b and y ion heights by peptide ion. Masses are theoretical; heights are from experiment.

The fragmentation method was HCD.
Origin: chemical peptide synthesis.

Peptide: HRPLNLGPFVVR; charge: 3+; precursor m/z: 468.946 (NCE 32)
175.119 344 y1
252.656 86 b4^2+
274.187 80 y2
294.167 125 b2
309.192 438 y5^2+
309.677 612 b5^2+
337.703 40 y6^2+
366.219 221 b6^2+
373.256 164 y3
394.730 322 b7^2+
443.256 42 b8^2+
451.266 64 y8^2+
504.304 108 b4
516.791 40 b9^2+
520.324 441 y4
617.377 701 y5
618.347 999 b5
634.385 87 y11^2+
674.398 587 y6
731.431 71 b6
787.482 89 y7
788.453 262 b7
901.525 59 y8

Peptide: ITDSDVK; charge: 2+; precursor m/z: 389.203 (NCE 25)
147.113 107 y1
215.139 177 b2
246.181 250 y2
361.208 11 y3
448.240 115 y4
563.267 512 y5
664.315 999 y6

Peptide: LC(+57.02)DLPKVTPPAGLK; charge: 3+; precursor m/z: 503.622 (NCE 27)
147.113 93 y1
274.122 187 b2
291.684 149 y6^2+
342.208 27 y7^2+
389.149 133 b3
413.728 35 b7^2+
464.252 44 b8^2+
485.308 107 y5
502.233 44 b4
560.858 100 y11^2+
582.361 427 y6
618.372 735 y12^2+
625.334 73 b12^2+
683.409 270 y7
698.387 999 y13^2+
782.477 141 y8
826.449 35 b7
1007.625 29 y10
1249.661 24 b12

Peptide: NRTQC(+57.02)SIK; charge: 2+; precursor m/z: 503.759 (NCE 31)
147.113 999 y1
250.632 90 b4^2+
260.197 189 y2
271.151 95 b2
330.648 140 b5^2+
347.229 37 y3
374.164 141 b6^2+
500.258 220 b4
507.260 90 y4
660.288 219 b5
736.366 116 y6
747.320 949 b6
860.404 698 b7
892.467 45 y7

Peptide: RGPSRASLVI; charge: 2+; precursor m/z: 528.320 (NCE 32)
214.130 76 b2
231.170 324 y2
277.662 241 b5^2+
313.180 78 b6^2+
356.696 148 b7^2+
398.215 68 b4
413.238 347 b8^2+
462.772 999 b9^2+
842.509 211 y8
899.531 669 y9